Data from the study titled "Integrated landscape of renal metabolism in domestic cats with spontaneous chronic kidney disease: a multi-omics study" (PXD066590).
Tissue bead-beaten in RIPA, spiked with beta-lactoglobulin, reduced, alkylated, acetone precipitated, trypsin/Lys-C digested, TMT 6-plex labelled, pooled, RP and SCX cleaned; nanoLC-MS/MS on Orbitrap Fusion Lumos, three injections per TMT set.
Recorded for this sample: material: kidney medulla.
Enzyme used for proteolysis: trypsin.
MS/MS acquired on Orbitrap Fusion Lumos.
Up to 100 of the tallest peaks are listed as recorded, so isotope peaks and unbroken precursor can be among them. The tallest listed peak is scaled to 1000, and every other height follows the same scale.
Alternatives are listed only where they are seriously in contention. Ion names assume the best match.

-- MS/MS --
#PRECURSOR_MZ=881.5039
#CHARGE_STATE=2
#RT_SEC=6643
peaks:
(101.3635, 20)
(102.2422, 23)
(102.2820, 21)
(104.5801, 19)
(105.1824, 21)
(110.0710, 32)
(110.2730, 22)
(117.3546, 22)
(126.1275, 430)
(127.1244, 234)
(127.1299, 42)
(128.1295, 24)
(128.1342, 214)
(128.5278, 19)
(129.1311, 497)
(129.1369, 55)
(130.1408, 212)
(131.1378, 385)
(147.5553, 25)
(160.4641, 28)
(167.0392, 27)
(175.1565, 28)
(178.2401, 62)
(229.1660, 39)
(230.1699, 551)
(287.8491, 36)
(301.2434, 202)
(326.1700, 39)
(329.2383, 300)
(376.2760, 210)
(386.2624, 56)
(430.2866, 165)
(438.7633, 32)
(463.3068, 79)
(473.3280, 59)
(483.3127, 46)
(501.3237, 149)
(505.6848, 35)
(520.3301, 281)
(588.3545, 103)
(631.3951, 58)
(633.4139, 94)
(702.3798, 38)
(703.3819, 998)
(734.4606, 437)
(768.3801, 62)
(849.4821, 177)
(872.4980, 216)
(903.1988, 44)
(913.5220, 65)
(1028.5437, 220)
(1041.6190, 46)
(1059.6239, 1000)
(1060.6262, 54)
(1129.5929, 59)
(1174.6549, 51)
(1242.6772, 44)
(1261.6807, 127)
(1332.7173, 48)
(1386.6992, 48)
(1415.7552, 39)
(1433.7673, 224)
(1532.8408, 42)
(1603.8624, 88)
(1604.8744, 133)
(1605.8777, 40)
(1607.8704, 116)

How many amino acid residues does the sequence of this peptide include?
Its length is 13 residues.

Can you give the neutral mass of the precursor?
Taking the proton mass 1.00728 off the m/z and then multiplying by 2 gives 1760.993 Da.

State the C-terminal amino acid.
K (lysine).

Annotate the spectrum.
376.2760,y1
463.3068,y2
520.3301,y3
633.4139,y4
734.4606,y5
849.4821,y6
1059.6239,y8
1174.6549,y9
1261.6807,y10
1332.7173,y11
1433.7673,y12
329.2383,b1
430.2866,b2
501.3237,b3
588.3545,b4
703.3819,b5
913.5220,b7
1028.5437,b8
1129.5929,b9
1242.6772,b10
1041.6190,y8-H2O
1415.7552,y12-H2O
483.3127,b3-H2O
301.2434,a1
473.3280,a3
872.4980,p-H2O++
326.1700,int DPL
230.1699,cleaved tag
126.1275,reporter ion
127.1244,reporter ion
127.1299,reporter ion
128.1295,reporter ion
128.1342,reporter ion
129.1311,reporter ion
129.1369,reporter ion
130.1408,reporter ion
131.1378,reporter ion
1060.6262,y8 isotope

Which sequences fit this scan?
* (tmt)-VTASDPLDTLGSK(tmt), probability 0.99

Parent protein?
C4a anaphylatoxin (A0ABI7YU38), residues 1084 to 1096.

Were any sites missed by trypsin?
No missed cleavages.